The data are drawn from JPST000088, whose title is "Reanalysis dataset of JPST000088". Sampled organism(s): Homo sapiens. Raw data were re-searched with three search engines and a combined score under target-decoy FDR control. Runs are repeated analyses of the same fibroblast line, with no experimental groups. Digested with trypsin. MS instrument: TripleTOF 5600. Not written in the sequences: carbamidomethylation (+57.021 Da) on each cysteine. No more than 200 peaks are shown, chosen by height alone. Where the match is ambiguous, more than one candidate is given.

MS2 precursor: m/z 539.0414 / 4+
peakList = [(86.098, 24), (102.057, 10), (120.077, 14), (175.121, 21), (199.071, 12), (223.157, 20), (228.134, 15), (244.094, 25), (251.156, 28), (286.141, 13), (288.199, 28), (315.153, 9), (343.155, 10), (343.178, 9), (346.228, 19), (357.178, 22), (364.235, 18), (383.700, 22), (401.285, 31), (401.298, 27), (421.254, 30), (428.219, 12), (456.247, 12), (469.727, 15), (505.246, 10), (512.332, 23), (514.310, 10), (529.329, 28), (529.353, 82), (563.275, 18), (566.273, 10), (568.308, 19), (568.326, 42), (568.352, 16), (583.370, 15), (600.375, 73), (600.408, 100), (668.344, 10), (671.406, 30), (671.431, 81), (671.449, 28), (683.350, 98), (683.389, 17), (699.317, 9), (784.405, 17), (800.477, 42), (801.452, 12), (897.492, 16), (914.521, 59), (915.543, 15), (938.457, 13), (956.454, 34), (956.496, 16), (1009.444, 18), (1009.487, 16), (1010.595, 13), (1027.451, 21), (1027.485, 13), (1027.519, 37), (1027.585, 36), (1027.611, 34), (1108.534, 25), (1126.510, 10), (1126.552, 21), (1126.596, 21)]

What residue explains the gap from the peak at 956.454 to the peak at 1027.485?
Subtraction gives 71.031, which matches the residue mass of alanine (A) (71.037).

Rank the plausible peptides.
#1 HILGFDTGDAVLNEAAQILR [secure]

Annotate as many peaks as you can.
86.098: imm L/I | 102.057: imm E | 175.121: y1 | 223.157: a2 | 228.134: internal LN | 244.094: internal NE | 286.141: internal DAV | 288.199: y2 | 346.228: b3-18 | 357.178: internal LNE | 364.235: b3 | 383.700: b7-18^2+ | 401.285: y3 | 421.254: b4 | 456.247: internal VLNE | 469.727: b9-18^2+ | 505.246: b10-18^2+ | 514.310: y9^2+ | 529.353: y4 | 568.326: b5 | 600.375: y5 | 668.344: b13-18^2+ | 671.431: y6 | 683.350: b6 | 784.405: b7 | 800.477: y7 | 897.492: y8-17 | 914.521: y8 | 938.457: b9-18 | 956.454: b9 | 1009.487: b10-18 | 1027.485: b10 | 1027.585: y9 | 1108.534: b11-18 | 1126.552: b11